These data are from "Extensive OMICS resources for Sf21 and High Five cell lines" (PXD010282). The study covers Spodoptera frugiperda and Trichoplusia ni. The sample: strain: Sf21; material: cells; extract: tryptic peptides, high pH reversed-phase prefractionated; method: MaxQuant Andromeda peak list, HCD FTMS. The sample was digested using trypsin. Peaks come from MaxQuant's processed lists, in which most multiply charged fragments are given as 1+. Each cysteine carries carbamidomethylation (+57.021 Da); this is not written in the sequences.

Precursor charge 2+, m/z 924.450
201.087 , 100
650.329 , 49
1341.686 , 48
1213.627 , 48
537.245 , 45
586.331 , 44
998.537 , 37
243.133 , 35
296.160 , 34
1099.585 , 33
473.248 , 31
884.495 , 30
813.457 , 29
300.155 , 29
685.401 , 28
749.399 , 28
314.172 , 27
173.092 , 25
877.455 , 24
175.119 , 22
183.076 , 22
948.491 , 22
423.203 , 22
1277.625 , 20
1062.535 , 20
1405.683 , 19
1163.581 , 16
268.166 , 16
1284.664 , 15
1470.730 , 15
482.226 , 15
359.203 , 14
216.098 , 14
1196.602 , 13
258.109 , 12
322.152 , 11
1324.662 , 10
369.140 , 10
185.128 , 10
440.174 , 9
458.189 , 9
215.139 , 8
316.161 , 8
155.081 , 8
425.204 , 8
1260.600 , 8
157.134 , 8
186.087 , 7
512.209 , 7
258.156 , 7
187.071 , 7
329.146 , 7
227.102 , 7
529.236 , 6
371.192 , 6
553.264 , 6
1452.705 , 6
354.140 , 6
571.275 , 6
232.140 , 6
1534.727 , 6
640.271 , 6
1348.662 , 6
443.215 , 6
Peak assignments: 175.119 is y1, 322.152 is y2, 423.203 is y3, 537.245 is y4, 650.329 is y5, 749.399 is y6, 877.455 is y7, 948.491 is y8, 1062.535 is y9, 1163.581 is y10, 1277.625 is y11, 1348.662 is y12, 1405.683 is y13, 1534.727 is y14, 201.087 is b2, 314.172 is b3, 443.215 is b4, 571.275 is b6, 258.156 is y2-CH4SO, 359.203 is y3-CH4SO, 473.248 is y4-CH4SO, 586.331 is y5-CH4SO, 685.401 is y6-CH4SO, 813.457 is y7-CH4SO, 884.495 is y8-CH4SO, 998.537 is y9-CH4SO, 1099.585 is y10-CH4SO, 1213.627 is y11-CH4SO, 1260.600 is y11-NH3, 1284.664 is y12-CH4SO, 1341.686 is y13-CH4SO, 1470.730 is y14-CH4SO, 183.076 is b2-H2O, 296.160 is b3-H2O, 425.204 is b4-H2O, 482.226 is b5-H2O, 553.264 is b6-H2O, 173.092 is a2, 157.134 is int AL-CO, 185.128 is int AL, 186.087 is int AN, 187.071 is int EG, 215.139 is int LE-CO, 216.098 is int NT, 243.133 is int LE, 258.109 is int EGA, 300.155 is int LEG, 371.192 is int ALEG
First choice: EALEGANTNAQVLNTM(+15.99)R (99%)
Modifications: oxidation on M16
Monoisotopic mass: 1846.8843 Da
Backbone bonds with an ion: 15 of 16
Stretches of unproven order: E1-A2